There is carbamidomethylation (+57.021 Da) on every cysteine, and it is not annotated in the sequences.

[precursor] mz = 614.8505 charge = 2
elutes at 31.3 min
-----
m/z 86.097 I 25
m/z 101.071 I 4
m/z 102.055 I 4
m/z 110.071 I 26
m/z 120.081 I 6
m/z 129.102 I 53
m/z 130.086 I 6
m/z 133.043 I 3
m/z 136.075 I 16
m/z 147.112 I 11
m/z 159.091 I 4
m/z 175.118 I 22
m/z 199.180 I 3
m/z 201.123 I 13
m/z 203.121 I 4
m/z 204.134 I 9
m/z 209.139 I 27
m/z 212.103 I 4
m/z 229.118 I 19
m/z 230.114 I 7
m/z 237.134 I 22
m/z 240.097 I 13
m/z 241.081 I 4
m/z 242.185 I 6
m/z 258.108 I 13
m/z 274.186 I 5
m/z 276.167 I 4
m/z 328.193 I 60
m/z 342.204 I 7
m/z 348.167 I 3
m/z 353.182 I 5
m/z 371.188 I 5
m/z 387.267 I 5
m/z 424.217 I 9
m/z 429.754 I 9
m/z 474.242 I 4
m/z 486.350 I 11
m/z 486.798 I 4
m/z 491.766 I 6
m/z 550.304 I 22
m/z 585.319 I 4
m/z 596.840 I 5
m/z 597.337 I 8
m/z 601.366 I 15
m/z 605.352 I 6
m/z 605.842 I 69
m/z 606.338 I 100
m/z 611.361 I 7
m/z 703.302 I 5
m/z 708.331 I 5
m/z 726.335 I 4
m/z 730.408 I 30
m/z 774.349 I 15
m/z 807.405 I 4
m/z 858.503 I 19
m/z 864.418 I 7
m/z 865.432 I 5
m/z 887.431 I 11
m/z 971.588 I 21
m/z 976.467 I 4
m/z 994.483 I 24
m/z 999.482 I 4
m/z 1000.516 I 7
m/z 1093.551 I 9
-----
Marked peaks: 175.118 -> y1 +R; 274.186 -> y2 +V; 387.267 -> y3 +I; 601.366 -> y5 +DV; 730.408 -> y6 +E; 858.503 -> y7 +K; 429.754 -> y7²⁺; 971.588 -> y8 +L; 258.108 -> b2 +QE; 371.188 -> b3 +L; 240.097 -> b2-H2O; 241.081 -> b2-NH3; 353.182 -> b3-H2O; 726.335 -> b6-NH3; 101.071 -> a1; 230.114 -> a2; 605.842 -> prec-H2O²⁺; 606.338 -> prec-NH3²⁺; 242.185 -> int(LK); 86.097 -> immonium L/I; 102.055 -> immonium E
Sequence: QELKEDVIVR (0.99)
Elemental formula: C53H93N15O18; Error: +3.4 ppm; Bond coverage: 7 of 9; Protein's organism: Nasonia vitripennis; Neutral mass: 1227.686 Da; Residues whose order the peaks leave open: Q1-E2, D6-V7
Likely co-fragmented peptide: HVELDNVGYGK, charge 2, m/z 615.81; its peaks: 147.112 -> y1; 204.134 -> y2; 237.134 -> b2; 424.217 -> y4; 708.331 -> b6; 864.418 -> b8; 994.483 -> y9; 1093.551 -> y10

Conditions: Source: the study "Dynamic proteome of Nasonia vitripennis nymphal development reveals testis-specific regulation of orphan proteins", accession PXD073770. Organism of origin: Nasonia vitripennis. The digesting enzyme was trypsin. The data come from Q Exactive HF.